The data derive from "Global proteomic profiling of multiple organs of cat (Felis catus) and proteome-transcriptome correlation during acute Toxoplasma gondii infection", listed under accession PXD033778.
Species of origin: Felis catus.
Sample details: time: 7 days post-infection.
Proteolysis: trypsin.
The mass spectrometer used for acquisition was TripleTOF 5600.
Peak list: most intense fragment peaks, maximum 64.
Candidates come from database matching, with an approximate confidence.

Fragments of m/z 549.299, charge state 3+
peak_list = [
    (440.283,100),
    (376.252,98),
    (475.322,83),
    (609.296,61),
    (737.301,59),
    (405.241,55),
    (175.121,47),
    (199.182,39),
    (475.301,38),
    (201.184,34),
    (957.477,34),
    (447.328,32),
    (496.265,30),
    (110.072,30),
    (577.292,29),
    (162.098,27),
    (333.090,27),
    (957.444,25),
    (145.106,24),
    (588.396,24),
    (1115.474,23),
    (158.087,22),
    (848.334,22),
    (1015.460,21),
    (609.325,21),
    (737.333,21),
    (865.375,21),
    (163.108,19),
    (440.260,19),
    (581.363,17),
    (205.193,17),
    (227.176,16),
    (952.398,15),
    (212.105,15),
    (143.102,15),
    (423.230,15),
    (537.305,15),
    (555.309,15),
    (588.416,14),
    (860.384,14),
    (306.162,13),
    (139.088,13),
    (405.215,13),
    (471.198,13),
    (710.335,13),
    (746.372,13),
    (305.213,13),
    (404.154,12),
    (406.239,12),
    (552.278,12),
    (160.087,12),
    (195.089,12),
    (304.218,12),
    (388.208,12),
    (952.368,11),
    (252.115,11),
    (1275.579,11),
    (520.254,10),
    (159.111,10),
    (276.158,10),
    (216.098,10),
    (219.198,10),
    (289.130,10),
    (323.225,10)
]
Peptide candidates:
1. (+304.21)-AVLTPNHGEFTR [99%]
Calculated mass: 1644.8891 Da
Share of listed intensity explained: 33%
Bond coverage: 10 of 11
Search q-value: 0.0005
Source protein: ATP-dependent (S)-NAD(P)H-hydrate dehydratase (CARKD, A0ABI7WHA6)
Position in protein: 172-183
Protein's organism: Felis catus
Precursor neutral mass: 1644.875 Da
Ion assignments: 376.25 = b1, 475.32 = b2, 609.30 = y5, 175.12 = y1, 447.33 = a2, 110.07 = imm. H, 577.29 = y10-H2O++, 957.44 = y8, 588.40 = b3, 423.23 = y3, 860.38 = y7, 471.20 = int HGEF, 746.37 = y6, 305.21 = cleaved tag, 552.28 = y4